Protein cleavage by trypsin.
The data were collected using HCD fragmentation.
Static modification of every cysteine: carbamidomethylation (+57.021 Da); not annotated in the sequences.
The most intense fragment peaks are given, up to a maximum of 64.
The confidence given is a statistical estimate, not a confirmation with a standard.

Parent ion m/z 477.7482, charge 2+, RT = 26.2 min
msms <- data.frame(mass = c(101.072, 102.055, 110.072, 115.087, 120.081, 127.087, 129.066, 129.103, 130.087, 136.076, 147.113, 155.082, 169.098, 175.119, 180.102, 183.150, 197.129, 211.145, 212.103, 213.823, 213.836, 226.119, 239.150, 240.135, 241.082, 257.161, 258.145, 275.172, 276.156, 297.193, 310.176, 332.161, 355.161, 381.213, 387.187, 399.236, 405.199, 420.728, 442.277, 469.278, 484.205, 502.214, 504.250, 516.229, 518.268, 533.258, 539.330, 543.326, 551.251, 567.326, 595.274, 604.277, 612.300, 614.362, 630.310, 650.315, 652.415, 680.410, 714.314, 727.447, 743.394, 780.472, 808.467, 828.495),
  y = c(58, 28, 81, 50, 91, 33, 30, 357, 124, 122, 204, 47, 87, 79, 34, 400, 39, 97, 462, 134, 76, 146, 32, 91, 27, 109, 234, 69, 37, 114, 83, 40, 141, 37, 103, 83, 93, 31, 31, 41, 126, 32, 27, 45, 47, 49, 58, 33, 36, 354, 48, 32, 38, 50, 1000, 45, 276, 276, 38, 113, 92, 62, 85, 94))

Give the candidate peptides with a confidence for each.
{"GGPLPQEEK": 0.99}

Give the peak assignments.
Imm-Q 101.072; Imm-E 102.055; y1-H2O 129.103; y1-NH3 130.087; y1 147.113; b3 212.103; y2-H2O 258.145; y2 276.156; internal-PQE 355.161; y3-H2O 387.187; y3 405.199; y7²⁺ 420.728; internal-PQEE 484.205; y4-NH3 516.229; y4 533.258; y5-H2O 612.300; y5 630.310; y6 743.394
Another precursor seems to contribute: RLEPAIQK (2+, m/z 477.79): y2 275.172; b3 399.236; b5 567.326; b6 680.410; b7 808.467